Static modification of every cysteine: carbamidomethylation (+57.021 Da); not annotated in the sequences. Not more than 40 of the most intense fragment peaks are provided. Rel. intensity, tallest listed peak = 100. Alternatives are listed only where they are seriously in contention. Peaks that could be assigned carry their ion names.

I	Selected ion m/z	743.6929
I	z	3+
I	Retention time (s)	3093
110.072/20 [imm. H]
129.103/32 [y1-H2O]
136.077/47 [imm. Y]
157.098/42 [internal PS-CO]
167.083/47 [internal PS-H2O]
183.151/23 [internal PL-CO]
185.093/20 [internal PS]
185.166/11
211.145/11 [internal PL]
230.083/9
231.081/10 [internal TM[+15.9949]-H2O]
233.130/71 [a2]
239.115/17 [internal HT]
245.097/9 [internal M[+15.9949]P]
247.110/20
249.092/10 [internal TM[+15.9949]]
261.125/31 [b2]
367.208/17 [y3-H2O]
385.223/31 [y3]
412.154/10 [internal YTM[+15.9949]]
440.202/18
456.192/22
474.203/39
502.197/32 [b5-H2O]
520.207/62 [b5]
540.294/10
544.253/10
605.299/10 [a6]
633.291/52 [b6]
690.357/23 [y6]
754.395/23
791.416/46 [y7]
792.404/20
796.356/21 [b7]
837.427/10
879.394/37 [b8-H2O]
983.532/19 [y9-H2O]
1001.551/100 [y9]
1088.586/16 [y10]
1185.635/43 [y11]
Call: PYSGDIYTM[+15.9949]PSPLTSFAHTK, secure
PTMs: oxidation on M9
Elemental formula: C101H149N23O32S
Monoisotopic mass: 2228.0460 Da
Precursor mass error: +4.9 ppm
Order not shown by the fragments: P1-Y2, S3-D5, T8-M9, P12-L13, S15-A17, H18-K20

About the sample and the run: The sample material stems from Homo sapiens. Spectra were acquired by HCD fragmentation.